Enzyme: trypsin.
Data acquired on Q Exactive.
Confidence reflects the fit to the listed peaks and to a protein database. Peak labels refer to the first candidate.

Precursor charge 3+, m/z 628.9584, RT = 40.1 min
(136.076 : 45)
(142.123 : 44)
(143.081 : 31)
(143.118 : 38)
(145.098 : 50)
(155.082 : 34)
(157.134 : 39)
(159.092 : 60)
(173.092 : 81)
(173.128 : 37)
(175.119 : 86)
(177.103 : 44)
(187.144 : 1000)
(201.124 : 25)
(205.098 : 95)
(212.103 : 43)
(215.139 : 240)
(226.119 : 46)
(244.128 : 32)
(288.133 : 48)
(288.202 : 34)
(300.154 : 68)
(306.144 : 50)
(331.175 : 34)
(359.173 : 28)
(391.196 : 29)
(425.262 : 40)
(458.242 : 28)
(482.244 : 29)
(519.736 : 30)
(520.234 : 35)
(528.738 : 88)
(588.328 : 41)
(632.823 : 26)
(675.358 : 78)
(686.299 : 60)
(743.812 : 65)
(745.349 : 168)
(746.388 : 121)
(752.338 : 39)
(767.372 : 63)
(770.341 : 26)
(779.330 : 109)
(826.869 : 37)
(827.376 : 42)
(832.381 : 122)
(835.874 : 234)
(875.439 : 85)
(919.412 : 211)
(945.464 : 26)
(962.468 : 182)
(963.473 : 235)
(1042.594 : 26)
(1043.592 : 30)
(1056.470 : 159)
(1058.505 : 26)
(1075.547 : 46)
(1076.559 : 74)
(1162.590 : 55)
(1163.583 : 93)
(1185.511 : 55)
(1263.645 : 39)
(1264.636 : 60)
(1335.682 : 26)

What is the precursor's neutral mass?
From (m/z − 1.00728) × 3 we get 1883.853 Da.

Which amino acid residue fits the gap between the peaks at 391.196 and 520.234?
Spacing 129.038 -> glutamate (E), residue mass 129.043.

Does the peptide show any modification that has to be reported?
Nope.

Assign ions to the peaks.
391.196 y3, 520.234 y4, 745.349 y6, 832.381 y7, 919.412 y8, 1056.470 y9, 528.738 y9^2, 1185.511 y10, 686.299 y11^2, 743.812 y12^2, 779.330 y13^2, 835.874 y14^2, 215.139 b2, 519.736 y9-H2O^2, 826.869 y14-H2O^2, 187.144 a2, 226.119 int PQ, 300.154 int LAD, 159.092 W immonium, 827.376 y14-H2O^2+i

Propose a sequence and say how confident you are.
{"TILADWEHSSPQERTD": 0.90}
Likely also present: FGTAATATSLSEASYHLR/3 at m/z 628.31, with 175.119 y1, 205.098 b2, 288.202 y2, 306.144 b3, 425.262 y3, 588.328 y4, 675.358 y5, 875.439 y7, 962.468 y8, 1075.547 y9, 1162.590 y10